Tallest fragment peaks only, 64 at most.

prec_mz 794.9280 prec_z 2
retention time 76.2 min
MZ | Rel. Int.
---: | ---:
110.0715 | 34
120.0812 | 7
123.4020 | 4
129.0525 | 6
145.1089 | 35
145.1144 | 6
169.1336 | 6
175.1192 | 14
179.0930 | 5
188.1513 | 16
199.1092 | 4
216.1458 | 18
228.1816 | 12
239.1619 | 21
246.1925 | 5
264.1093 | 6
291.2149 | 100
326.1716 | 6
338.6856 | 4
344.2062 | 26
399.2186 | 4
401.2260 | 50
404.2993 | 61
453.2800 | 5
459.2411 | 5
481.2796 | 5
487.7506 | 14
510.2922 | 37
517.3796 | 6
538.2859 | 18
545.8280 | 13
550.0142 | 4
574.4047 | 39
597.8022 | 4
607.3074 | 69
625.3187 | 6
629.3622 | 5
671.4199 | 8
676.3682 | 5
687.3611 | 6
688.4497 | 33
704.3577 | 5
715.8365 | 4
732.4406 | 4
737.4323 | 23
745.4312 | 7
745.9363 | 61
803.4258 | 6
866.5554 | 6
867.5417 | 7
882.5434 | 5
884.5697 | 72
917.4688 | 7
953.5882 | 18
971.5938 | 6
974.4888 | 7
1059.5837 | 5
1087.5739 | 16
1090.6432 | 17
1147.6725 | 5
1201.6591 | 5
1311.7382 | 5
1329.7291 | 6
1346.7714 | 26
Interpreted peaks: 110.0715 [imm H], 145.1089 [intact tag], 188.1513 [a1], 216.1458 [b1], 291.2149 [y1], 344.2062 [b2], 401.2260 [b3], 404.2993 [y2], 459.2411 [b8-H3PO4++], 481.2796 [int. PVNGL], 487.7506 [b9-H3PO4++], 510.2922 [a4], 517.3796 [y3], 538.2859 [b4], 545.8280 [y9-H3PO4++], 574.4047 [y4], 607.3074 [b5-H3PO4], 671.4199 [y5-NH3], 687.3611 [y11++], 688.4497 [y5], 704.3577 [b6-H3PO4], 745.9363 [p-H3PO4++], 803.4258 [b7-H3PO4], 867.5417 [y7-NH3], 884.5697 [y7], 917.4688 [b8-H3PO4], 953.5882 [y8-H3PO4], 974.4888 [b9-H3PO4], 1087.5739 [b10-H3PO4], 1090.6432 [y9-H3PO4], 1147.6725 [y10-H3PO4]
Shortlist:
* [iTRAQ4plex]-AQGHS[Phospho]PVNGLLK[iTRAQ4plex] 99%
Molecular formula: C61[13C]6H114N19[15N]2O21P
Monoisotopic mass: 1587.8378 Da
Mass error: +2.3 ppm
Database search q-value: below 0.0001
Source protein: Cyclin-L2 (Ccnl2, Q9JJA7)
Position in protein: 362-373
Species: Mus musculus
Residues whose order the peaks leave open: P6-V7

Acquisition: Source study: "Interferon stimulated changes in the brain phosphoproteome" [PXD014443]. Sample: Mus musculus. Experimental condition: material: primary astrocytes; extract: singly phosphorylated peptides; fraction: 2. Proteins were proteolysed with trypsin. The peptides were measured on Q Exactive.